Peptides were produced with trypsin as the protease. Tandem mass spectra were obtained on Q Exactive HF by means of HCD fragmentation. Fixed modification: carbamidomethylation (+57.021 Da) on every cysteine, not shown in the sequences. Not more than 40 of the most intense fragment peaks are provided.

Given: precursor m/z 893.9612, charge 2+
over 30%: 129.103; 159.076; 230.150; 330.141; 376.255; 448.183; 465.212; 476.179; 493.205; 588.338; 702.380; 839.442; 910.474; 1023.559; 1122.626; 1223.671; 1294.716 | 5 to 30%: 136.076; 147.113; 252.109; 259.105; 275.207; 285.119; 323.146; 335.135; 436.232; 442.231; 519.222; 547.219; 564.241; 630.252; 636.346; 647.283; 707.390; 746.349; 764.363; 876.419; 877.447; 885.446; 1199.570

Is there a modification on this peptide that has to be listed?
No.

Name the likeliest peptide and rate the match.
1) ASGNYATVIAHNPDTKK 0.99

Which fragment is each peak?
129.103  y1-H2O+
136.076  Y immonium
147.113  y1+
159.076  b2+
230.150  int. TK
252.109  int. HN
259.105  int. SGN
275.207  y2+
323.146  int. AHN
330.141  b4+
335.135  int. GNY
376.255  y3+
436.232  int. IAHN
442.231  int. PDTK
465.212  a5+
476.179  b5-NH3+
493.205  b5+
547.219  b6-NH3+
564.241  b6+
588.338  y5+
647.283  b7-H2O+
702.380  y6+
746.349  b8-H2O+
764.363  b8+
839.442  y7+
877.447  b9+
885.446  prec-NH3++
910.474  y8+
1023.559  y9+
1122.626  y10+
1199.570  b12+
1223.671  y11+
1294.716  y12+

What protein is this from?
Large ribosomal subunit protein uL2 (rpl-8, Q9XVF7, Caenorhabditis elegans), residues 129 to 145.

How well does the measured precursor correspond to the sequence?
That is an error of +3.9 ppm, since the calculated m/z is 893.9578.

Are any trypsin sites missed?
1 altogether: after K16.

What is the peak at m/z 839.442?
Peak m/z 839.442 -> y7+: the last 7 residues (HNPDTKK), charge 1+.